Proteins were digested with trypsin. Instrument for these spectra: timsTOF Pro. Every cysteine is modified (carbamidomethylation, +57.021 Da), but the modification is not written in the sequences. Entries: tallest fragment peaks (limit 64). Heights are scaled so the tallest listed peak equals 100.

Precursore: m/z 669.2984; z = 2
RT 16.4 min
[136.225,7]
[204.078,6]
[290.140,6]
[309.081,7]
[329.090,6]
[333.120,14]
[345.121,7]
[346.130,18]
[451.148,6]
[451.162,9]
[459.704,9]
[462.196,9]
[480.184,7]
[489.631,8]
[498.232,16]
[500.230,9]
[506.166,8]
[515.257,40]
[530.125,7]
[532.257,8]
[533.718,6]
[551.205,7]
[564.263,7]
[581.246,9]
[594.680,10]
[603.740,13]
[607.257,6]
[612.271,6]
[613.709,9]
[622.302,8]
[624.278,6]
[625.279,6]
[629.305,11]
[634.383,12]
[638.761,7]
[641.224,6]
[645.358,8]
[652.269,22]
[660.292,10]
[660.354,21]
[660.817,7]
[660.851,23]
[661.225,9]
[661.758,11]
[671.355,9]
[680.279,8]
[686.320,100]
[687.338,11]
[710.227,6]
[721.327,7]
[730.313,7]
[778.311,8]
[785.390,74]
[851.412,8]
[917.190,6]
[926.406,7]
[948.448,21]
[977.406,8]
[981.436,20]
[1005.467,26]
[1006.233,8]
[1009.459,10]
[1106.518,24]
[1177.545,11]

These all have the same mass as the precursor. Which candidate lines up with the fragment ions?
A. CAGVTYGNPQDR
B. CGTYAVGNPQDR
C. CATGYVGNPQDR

It's C: CATGYVGNPQDR.

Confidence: 99%
Annotation: a2 = 204.078, y2 = 290.140, b3 = 333.120, y4-NH3 = 498.232, y4 = 515.257, y5-NH3 = 612.271, a6 = 624.278, y5 = 629.305, b6 = 652.269, parent-H2O(2+) = 660.292, y6 = 686.320, y7 = 785.390, y8 = 948.448, y9 = 1005.467, y10 = 1106.518, y11 = 1177.545